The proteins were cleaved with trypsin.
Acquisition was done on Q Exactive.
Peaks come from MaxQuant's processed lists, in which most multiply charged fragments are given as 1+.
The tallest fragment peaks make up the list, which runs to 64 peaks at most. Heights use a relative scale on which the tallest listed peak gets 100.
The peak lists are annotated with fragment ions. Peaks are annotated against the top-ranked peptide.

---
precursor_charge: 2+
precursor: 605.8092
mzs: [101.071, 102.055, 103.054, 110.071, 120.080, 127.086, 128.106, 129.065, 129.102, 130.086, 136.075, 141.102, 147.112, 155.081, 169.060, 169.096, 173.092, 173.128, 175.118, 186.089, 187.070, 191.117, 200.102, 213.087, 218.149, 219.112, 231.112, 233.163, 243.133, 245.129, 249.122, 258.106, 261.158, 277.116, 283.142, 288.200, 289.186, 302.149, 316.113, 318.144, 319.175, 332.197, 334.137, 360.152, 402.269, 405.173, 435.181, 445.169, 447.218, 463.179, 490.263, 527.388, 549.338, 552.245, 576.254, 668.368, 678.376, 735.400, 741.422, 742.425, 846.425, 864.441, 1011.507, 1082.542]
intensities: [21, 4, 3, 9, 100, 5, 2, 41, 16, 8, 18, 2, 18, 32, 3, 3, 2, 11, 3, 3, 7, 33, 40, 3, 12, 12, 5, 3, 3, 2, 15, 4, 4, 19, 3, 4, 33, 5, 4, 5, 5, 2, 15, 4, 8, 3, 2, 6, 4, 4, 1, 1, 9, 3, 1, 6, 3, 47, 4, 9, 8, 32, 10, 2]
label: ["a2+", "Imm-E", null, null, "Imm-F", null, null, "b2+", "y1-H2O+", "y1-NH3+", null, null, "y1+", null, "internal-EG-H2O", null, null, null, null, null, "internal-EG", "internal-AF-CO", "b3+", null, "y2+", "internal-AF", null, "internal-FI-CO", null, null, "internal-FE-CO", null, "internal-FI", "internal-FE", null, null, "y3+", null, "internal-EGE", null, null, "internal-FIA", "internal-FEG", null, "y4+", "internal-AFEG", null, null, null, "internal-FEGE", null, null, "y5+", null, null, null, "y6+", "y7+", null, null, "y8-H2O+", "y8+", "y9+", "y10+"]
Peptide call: GAAFEGEFIAAK
Confidence: high
Close rivals: none close
Mods: none
Explained intensity: 76%
Cleavages seen: 10 of 11
Order not shown by the fragments: G1-A2